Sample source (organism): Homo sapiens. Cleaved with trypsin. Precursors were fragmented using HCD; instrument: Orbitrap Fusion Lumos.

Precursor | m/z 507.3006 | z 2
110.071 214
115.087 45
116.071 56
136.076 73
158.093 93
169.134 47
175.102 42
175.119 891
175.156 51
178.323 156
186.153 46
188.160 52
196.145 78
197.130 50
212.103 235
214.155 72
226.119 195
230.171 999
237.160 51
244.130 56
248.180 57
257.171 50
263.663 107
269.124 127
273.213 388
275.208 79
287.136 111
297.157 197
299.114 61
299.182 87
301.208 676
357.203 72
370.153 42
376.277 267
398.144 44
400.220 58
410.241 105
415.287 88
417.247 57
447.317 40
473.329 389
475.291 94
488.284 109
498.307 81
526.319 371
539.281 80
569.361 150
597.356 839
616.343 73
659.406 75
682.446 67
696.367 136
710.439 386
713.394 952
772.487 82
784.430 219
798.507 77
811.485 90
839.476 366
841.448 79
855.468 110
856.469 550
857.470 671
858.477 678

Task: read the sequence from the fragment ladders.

With a charge of 2+, the precursor at m/z 507.3006 amounts to 1012.587 Da as a neutral molecule.

Start at 19.018 (water plus a proton) and follow the y series from the C-terminus:
y1 175.119: +156.101 = R
y3 417.247: +242.128 = a mass that would fit E + L/I
y4 488.284: +71.037 = A
y5 616.343: +128.059 = Q
y6 713.394: +97.051 = P
Remaining mass between the last y ion and MH+: 300.20 = A with the terminal +229.16

The b series is read from the N-terminus and starts from a proton (1.007):
b1 301.208: +300.201 = A with the terminal +229.16
b3 526.319: +225.111 = a mass that would fit P + Q
b4 597.356: +71.037 = A
b5 710.439: +113.083 = L/I
b6 839.476: +129.037 = E
End of the b ladder to MH+ - H2O: 156.11 = R

The match is the peptide (+229.16)-APQALER. Its calculated mass is 1012.587 Da. These steps cannot tell L from I.

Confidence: high, 99%
Explained peaks: y1-NH3+ at 158.093; y1+ at 175.119; internal PQ at 226.119; intact tag at 230.171; a1+ at 273.213; y2-NH3+ at 287.136; internal PQA at 297.157; b1+ at 301.208; y6++ at 357.203; y3-NH3+ at 400.220; internal PQAL at 410.241; y3+ at 417.247; y4+ at 488.284; b3+ at 526.319; internal PQALE at 539.281; a4+ at 569.361; b4+ at 597.356; y5+ at 616.343; a5+ at 682.446; y6-NH3+ at 696.367; b5+ at 710.439; y6+ at 713.394; a6+ at 811.485; b6+ at 839.476